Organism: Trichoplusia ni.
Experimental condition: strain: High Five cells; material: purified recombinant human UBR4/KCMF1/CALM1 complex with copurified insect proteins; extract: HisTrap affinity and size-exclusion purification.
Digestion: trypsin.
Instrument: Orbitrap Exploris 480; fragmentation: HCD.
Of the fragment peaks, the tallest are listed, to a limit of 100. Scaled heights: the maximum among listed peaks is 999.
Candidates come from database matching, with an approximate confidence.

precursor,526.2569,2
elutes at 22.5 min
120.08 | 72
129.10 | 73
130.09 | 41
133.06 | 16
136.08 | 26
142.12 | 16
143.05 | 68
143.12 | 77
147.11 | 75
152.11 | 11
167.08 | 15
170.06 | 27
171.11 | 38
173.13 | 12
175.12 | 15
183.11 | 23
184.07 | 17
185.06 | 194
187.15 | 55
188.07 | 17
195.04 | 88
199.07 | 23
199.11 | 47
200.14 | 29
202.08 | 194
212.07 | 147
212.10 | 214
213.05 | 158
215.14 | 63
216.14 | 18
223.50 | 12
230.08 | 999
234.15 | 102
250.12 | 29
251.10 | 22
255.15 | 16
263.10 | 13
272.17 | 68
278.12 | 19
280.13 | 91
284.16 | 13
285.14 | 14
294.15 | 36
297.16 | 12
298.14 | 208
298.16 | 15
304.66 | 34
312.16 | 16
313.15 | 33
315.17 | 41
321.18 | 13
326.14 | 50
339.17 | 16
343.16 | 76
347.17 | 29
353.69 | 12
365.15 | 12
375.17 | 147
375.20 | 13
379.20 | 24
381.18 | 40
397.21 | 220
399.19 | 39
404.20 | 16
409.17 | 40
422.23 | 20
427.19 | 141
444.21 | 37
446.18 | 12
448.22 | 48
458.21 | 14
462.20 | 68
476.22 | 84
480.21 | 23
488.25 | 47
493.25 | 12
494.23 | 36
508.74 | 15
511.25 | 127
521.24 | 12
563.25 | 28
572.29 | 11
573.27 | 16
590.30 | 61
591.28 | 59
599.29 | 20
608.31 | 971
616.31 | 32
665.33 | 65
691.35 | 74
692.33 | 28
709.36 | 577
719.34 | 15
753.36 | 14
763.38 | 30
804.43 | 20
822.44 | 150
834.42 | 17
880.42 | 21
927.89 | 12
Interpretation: DNITPNYSK (0.99)
Modified residues: none; Chemical formula: C45H70N12O17; Calculated monoisotopic mass: 1050.4982 Da; Precursor error: +1.0 ppm; Cleavages seen: 7 of 8; Taxon: Trichoplusia ni; Measured neutral mass: 1050.499 Da; Stretches of unproven order: D1-N2
Matched peaks: 230.08 b2, 608.31 y5, 709.36 y6, 397.21 y3, 212.10 internal PN, 202.08 a2, 213.05 b2-NH3, 822.44 y7, 375.17 internal PNY, 212.07 b2-H2O, 427.19 b4-NH3, 511.25 y4, 234.15 y2, 476.22 internal TPNY, 343.16 b3, 147.11 y1, 691.35 y6-H2O, 129.10 y1-H2O, 462.20 internal PNYS, 215.14 internal IT, 590.30 y5-H2O, 591.28 y5-NH3, 187.15 internal IT-CO, 326.14 b3-NH3, 199.11 internal TP, 130.09 y1-NH3, 315.17 a3, 171.11 internal TP-CO, 444.21 b4, 494.23 y4-NH3, 304.66 y5^2+, 313.15 internal TPN, 250.12 internal NY-CO, 692.33 y6-NH3, 136.08 imm(Y), 379.20 y3-H2O, 251.10 internal YS, 804.43 y7-H2O, 278.12 internal NY, 216.14 y2-H2O, 365.15 internal NYS, 493.25 y4-H2O